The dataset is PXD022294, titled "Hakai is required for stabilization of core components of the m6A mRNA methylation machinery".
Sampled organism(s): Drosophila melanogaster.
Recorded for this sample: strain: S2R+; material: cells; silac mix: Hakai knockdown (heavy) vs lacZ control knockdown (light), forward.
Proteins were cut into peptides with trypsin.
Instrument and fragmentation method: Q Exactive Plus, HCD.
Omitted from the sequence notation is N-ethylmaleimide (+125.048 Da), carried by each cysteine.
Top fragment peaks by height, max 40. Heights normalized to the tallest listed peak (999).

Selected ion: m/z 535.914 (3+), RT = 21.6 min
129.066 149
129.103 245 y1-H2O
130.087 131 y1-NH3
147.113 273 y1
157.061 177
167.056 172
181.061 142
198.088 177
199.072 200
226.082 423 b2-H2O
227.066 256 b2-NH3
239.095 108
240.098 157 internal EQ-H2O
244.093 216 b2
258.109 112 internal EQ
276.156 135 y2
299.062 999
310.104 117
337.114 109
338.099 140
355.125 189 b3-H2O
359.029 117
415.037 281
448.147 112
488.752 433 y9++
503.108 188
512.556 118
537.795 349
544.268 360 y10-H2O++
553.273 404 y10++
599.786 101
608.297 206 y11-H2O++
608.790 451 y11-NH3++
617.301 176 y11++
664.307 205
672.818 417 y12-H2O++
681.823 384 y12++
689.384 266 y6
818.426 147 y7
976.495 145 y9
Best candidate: (+42.01)-SNEQEGTEGDKIEK, 60%
Neutral mass: 1604.720 Da